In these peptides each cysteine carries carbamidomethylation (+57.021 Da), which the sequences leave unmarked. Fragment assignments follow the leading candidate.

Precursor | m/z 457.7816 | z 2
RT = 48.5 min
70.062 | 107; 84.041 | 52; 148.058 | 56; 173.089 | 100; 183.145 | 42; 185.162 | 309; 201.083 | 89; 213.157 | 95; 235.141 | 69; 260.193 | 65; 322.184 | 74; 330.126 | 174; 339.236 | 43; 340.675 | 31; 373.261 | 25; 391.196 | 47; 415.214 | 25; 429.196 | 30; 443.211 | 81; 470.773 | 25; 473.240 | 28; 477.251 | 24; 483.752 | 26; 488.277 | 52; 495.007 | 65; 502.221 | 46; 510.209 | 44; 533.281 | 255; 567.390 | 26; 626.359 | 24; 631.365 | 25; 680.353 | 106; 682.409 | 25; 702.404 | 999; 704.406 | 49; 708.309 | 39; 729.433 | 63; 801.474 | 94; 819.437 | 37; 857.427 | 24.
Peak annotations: 185.162 -> a2; 213.157 -> b2; 260.193 -> y2; 330.126 -> internal AEE; 429.196 -> internal VAEE; 443.211 -> internal AEEI; 631.365 -> y5; 702.404 -> y6; 801.474 -> y7
Likeliest peptide: LVAEEIIK
Confidence in the match: 98%
Not ruled out: none
Modifications: none
Calculated mass: 913.5484 Da
Share of listed intensity explained: 52%
Cleavages seen: 4 of 7
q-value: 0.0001
Source protein: FeS assembly ATPase SufC (CPM_0640, A0A1N5TSS3)
Location: 182-189
Protein's organism: Cuniculiplasma divulgatum
Precursor neutral mass: 913.549 Da
Stretches of unproven order: E4-I6, I7-K8

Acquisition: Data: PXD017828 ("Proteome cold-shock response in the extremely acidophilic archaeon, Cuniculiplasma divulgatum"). Sample species: Cuniculiplasma divulgatum. Experimental condition: strain: S5 (JCM 30642T); material: cells; medium: modified DSMZ medium 88. Digestion protease: trypsin.